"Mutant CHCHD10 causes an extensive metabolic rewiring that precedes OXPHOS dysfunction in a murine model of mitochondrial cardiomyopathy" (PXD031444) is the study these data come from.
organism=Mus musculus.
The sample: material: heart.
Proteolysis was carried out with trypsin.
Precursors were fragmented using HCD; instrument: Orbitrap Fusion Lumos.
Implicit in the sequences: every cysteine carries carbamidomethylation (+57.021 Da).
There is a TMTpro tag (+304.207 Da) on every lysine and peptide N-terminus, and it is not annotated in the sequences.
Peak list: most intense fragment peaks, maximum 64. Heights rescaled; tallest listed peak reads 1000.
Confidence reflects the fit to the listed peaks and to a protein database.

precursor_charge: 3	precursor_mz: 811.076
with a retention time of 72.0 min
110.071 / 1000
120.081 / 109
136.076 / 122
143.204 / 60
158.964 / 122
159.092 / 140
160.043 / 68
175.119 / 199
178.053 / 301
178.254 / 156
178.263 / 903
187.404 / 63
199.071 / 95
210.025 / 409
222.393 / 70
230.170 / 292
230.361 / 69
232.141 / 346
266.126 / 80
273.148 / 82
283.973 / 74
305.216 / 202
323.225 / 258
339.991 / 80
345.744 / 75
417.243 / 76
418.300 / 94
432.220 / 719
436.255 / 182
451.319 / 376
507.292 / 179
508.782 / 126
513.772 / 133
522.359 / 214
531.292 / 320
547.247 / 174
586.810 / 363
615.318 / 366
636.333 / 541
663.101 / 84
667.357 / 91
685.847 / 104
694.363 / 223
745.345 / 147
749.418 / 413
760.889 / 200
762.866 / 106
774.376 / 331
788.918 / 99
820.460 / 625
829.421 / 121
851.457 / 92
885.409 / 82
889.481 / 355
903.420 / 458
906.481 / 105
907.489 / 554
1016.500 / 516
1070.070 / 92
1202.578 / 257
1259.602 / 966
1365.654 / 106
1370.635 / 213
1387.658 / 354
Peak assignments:
- y1, 175.119
- y2, 232.141
- y4, 432.220
- y5, 547.247
- y7, 774.376
- y8, 903.420
- y9, 1016.500
- y10, 1202.578
- y11, 1259.602
- y12, 1387.658
- y13++, 762.866
- b1, 436.255
- b2, 507.292
- b3, 636.333
- b4, 749.418
- b5, 820.460
- b6, 907.489
- b8++, 586.810
- b9++, 615.318
- b12++, 829.421
- y8-H2O, 885.409
- y12-NH3, 1370.635
- b6-H2O, 889.481
- b7-H2O++, 513.772
- int(HQ), 266.126
- imm H, 110.071
- imm W, 159.092
- tag ion, 305.216
Assignment: MAELASHQGWLENIDAEGR
Posterior probability: 0.99
Competing matches: none
Elemental formula: C98[13C]7H164N28[15N]2O34S
Explained intensity: 63%
Bonds covered: 16 of 18
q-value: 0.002
From protein: Spectrin beta chain, erythrocytic (Sptb, P15508)
Residues: 1311-1329